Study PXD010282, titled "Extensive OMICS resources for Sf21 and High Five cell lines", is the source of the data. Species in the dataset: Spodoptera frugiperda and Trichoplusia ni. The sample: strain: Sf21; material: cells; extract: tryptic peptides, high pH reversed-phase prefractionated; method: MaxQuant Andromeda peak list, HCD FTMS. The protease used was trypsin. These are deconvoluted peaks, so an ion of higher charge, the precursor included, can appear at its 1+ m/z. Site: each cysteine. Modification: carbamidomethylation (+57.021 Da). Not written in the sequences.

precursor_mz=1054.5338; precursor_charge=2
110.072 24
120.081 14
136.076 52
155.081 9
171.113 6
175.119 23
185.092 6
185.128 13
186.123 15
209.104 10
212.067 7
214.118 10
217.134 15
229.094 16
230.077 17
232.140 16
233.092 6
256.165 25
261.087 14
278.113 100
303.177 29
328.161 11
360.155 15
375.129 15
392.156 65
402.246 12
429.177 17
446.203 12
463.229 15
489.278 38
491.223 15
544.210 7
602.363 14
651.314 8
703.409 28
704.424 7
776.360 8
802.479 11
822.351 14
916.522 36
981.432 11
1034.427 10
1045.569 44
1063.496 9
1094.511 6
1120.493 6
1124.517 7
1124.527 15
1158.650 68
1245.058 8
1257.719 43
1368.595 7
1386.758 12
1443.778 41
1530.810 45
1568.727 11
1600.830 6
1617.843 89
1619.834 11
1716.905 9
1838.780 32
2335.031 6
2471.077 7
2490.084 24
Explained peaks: y1 +R at 175.119 | y2 +G at 232.140 | y3 +A at 303.177 | y4 +V at 402.246 | y5 +S at 489.278 | y6 +L at 602.363 | y7 +T at 703.409 | y8 +V at 802.479 | y9 +N at 916.522 | y10 +E at 1045.569 | y11 +L at 1158.650 | y12 +V at 1257.719 | y13 +E at 1386.758 | y14 +G at 1443.778 | y15 +S at 1530.810 | y16 +S at 1617.843 | y17 +V at 1716.905 | b2 +YN at 278.113 | b3 +N at 392.156 | b4 +V at 491.223 | b10 at 1063.496 | y16-17 at 1600.830 | b2-17 at 261.087 | b3-17 at 375.129 | a4 at 463.229 | internal VA at 171.113 | internal NV-28 at 186.123 | internal NV at 214.118 | internal NN at 229.094 | internal NNV at 328.161 | imm Y at 136.076 | y7 M+1 at 704.424
Leading candidate: YNNVSSGEVLENVTLSVAGR, probability 0.99
Modifications: none
Theoretical neutral mass: 2107.0546 Da
Precursor mass error: -0.7 ppm
Intensity explained: 70%
Cleavages seen: 18 of 19
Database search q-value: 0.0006
Protein match: Lysine--tRNA ligase (LOC118273186, A0A9R0DRR1)
Residues: 114-133
Protein's organism: Spodoptera frugiperda
Neutral mass: 2107.053 Da
Order not shown by the fragments: Y1-N2